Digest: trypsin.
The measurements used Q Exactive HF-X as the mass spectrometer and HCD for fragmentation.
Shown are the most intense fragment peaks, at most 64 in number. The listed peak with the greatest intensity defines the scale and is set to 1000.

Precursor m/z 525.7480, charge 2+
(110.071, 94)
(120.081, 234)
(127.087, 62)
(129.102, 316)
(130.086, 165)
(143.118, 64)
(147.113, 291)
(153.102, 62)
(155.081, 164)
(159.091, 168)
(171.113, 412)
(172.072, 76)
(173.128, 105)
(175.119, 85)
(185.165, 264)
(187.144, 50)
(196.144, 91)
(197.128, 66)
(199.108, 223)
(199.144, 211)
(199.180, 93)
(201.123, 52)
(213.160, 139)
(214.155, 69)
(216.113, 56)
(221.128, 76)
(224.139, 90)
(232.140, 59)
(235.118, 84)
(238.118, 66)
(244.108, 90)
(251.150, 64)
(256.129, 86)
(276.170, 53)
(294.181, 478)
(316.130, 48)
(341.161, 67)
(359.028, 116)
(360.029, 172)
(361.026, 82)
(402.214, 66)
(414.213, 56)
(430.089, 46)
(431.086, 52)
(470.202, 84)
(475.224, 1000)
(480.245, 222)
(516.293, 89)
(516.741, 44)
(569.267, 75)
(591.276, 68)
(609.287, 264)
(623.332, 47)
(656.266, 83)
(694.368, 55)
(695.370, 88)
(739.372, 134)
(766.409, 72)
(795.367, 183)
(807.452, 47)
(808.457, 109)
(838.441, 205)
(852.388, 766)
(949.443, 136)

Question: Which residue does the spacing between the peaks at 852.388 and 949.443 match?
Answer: The two peaks differ by 97.055; this matches proline (P), residue mass 97.053.

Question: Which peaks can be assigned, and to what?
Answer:
147.113: y1
294.181: y2
480.245: y4
609.287: y5
795.367: y6
852.388: y7
949.443: y8
475.224: y8(2+)
199.108: b2
256.129: b3
129.102: y1-18
130.086: y1-17
276.170: y2-18
591.276: y5-18
238.118: b3-18
171.113: a2
516.741: precursor-18(2+)
127.087: int(PG-28)
155.081: int(PG)
216.113: int(GW-28)
244.108: int(GW)
316.130: int(WE)
341.161: int(PGW)
470.202: int(PGWE)
656.266: int(PGWEGE)
120.081: Imm-F
159.091: Imm-W

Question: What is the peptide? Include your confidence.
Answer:
  TPGWEGEFK (confidence 99%)

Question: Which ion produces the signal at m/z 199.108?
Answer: The peak at m/z 199.108 is assigned to b2, which represents the first 2 residues (TP), charge 1+.

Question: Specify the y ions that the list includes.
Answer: y1, y2, y4, y5, y6, y7 and y8.

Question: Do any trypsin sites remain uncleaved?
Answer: None present.